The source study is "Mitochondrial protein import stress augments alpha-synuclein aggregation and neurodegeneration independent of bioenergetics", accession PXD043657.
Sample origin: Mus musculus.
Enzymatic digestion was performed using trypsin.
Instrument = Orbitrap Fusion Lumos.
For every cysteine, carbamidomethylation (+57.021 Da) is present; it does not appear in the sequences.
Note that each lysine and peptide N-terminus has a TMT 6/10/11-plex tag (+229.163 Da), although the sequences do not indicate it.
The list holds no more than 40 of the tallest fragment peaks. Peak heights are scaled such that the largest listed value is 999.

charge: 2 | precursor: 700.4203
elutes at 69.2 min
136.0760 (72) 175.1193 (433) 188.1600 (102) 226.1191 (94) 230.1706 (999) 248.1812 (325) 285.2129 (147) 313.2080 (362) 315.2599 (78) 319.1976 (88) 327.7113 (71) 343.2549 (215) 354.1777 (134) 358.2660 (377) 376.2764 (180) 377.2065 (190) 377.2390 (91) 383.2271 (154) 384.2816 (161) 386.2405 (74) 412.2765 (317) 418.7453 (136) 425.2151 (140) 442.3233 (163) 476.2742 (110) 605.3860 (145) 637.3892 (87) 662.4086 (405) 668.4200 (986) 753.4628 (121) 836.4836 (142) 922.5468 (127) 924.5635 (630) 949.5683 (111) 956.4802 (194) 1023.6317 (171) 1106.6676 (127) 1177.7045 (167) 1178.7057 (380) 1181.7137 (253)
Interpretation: M[+15.9949]VPQQALVIR
Match confidence: tentative, 50%
Could also be: n/a
Peak identities: 175.1193 y1, 924.5635 y8, 1023.6317 y9, 377.2065 b1, 476.2742 b2, 412.2765 b2-64, 637.3892 b4-64, 836.4836 b6-64, 949.5683 b7-64, 668.4200 precursor-64^2, 230.1706 intact tag